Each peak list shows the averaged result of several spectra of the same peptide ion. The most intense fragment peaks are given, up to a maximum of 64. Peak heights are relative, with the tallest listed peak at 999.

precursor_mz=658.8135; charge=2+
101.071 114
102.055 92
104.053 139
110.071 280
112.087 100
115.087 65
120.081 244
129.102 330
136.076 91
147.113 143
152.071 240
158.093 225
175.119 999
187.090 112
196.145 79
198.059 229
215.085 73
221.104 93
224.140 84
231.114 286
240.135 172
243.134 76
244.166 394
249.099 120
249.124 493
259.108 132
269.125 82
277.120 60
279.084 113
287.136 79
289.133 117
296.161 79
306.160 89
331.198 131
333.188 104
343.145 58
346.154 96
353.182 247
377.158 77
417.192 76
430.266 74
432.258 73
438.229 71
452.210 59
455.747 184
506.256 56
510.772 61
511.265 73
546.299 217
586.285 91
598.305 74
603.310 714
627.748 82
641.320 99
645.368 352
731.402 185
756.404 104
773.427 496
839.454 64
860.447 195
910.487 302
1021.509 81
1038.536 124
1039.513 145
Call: M[+15.9949]MQHQVNVSAR
Chance of being right: 0.55
Close rivals: MM[+15.9949]QHQVNVSAR (prob. 0.45)
The fragments leave the site open.
Protein: Acetolactate synthase isozyme 2 small subunit (ilvM, P0ADG1) | Position in protein: 1-11 | Taxon: Escherichia coli
Explained peaks, taking the likeliest candidate: y1 at 175.119, y3 at 333.188, y4 at 432.258, y5 at 546.299, y6 at 645.368, y7 at 773.427, y8 at 910.487, y8^2 at 455.747, y9 at 1038.536, b2 at 279.084, y1-17 at 158.093, y7-17 at 756.404, y9-17 at 1021.509, y9-18^2 at 510.772, y9-17^2 at 511.265, b2-64 at 215.085, b3-64 at 343.145, immonium Q at 101.071, immonium M at 104.053, immonium H at 110.071, immonium R-17 at 112.087

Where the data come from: Species: Escherichia coli. Fragmentation | HCD.